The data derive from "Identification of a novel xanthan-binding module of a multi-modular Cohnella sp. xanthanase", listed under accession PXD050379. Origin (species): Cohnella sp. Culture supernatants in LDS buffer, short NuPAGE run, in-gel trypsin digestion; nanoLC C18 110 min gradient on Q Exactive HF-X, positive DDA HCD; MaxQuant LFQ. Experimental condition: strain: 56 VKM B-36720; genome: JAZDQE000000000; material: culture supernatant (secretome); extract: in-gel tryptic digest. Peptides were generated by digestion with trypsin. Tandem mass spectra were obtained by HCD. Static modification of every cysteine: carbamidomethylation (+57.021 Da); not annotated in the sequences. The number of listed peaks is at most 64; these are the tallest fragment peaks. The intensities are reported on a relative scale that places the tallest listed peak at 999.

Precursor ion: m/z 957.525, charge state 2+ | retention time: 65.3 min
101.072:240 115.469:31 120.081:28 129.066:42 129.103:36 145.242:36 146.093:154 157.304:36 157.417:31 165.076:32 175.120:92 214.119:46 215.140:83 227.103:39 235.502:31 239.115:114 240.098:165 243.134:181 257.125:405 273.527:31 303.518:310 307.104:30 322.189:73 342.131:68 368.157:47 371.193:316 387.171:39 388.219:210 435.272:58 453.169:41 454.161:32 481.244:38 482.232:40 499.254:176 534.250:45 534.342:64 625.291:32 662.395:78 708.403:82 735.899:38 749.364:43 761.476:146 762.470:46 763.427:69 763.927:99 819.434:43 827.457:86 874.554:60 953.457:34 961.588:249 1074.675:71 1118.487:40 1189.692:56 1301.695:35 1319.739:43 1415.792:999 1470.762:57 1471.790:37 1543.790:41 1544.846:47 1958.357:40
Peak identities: y1 +R at 175.120, y2 +F at 322.189, y3 +I at 435.272, y4 +V at 534.342, y5 +Q at 662.395, y6 +V at 761.476, y7 +I at 874.554, y8 +S at 961.588, y9 +I at 1074.675, y10 +D at 1189.692, y12 +PE at 1415.792, y12(2+) at 708.403, b2 +LE at 243.134, b3 +Q at 371.193, b4 +Q at 499.254, b8 at 953.457, y11-17 at 1301.695, y13-18(2+) at 763.427, y13-17(2+) at 763.927, y14-18(2+) at 827.457, b4-18 at 481.244, b4-17 at 482.232, a2 at 215.140, internal PE at 227.103, internal QQ at 257.125, internal PED at 342.131, imm Q at 101.072, imm F at 120.081
Interpretation: LEQQPEDISIVQVIFR
Match confidence: almost certain, 99%
PTMs: none | Formula: C86H140N22O27 | Calculated monoisotopic mass: 1913.0258 Da | Backbone bonds with an ion: 13 of 15 | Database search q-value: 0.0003 | Precursor neutral mass: 1913.035 Da | Residues the ladder does not order: L1-E2, P5-E6